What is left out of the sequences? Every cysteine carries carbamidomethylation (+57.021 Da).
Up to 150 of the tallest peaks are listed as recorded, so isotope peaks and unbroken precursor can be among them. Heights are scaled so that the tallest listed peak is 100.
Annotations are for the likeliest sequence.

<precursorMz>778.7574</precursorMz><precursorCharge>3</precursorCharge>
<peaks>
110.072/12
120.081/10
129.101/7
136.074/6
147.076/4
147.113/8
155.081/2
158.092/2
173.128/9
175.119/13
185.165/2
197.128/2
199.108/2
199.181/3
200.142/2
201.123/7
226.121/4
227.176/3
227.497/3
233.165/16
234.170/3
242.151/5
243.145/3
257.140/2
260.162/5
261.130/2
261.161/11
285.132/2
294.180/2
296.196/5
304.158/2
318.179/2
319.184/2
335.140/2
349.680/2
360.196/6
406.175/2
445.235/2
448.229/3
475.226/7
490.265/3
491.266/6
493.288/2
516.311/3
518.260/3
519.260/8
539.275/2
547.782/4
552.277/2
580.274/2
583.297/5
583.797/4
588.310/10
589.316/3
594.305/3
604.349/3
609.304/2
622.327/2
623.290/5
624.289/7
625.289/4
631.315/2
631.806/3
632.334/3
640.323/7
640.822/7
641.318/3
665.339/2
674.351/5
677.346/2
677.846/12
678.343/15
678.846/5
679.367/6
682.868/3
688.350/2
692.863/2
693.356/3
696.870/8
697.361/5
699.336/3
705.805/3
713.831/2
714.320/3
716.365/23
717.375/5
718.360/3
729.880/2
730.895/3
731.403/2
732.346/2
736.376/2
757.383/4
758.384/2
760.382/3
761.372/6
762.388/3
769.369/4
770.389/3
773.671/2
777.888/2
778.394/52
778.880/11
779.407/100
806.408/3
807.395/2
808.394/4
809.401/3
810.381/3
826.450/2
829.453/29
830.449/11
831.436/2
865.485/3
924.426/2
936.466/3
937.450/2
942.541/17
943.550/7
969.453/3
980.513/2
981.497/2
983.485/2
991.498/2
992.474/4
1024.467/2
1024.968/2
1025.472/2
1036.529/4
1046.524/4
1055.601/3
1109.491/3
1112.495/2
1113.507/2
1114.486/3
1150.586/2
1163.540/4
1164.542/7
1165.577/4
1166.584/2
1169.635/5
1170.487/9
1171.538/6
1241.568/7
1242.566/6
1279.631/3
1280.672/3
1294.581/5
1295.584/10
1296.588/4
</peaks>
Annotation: 110.07 (H immonium), 158.09 (y1-NH3+), 175.12 (y1+), 226.12 (b2-NH3+), 243.15 (b2+), 349.68 (y6-H2O++), 360.20 (y3+), 475.23 (y4+), 493.29 (b4+), 539.28 (b10-NH3++), 547.78 (b10++), 583.30 (b11++), 583.80 (b11++ isotope), 588.31 (y5+), 589.32 (y5+ isotope), 631.32 (b12-H2O++), 631.81 (b12-NH3++), 640.32 (b12++), 640.82 (b12++ isotope), 641.32 (b12++ 2nd isotope), 688.35 (b13-NH3++), 696.87 (b13++), 699.34 (y6-NH3+), 716.37 (y6+), 717.38 (y6+ isotope), 826.45 (y15-H2O++), 829.45 (y7+), 865.49 (b8+), 942.54 (y8+), 943.55 (y8+ isotope), 980.51 (b9+), 981.50 (y18-NH3++), 1036.53 (b19-NH3++), 1055.60 (y9+), 1165.58 (b11+), 1166.58 (b11+ isotope), 1279.63 (b12+)
Sequence: NKIHTATVDNANLLLQIDNAR
Est. probability: 0.99
Modified residues: none; Precursor mass error: +2.2 ppm; Cleavages seen: 14 of 20; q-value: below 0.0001; Order taken from the database: N1-K2, I3-H4, T5-V8, N19-A20

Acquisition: The sample was prepared from Bos taurus. The sample: strain: Holstein; material: rumen epithelium. Digest: trypsin. Instrument: Q Exactive HF (fragmentation by HCD).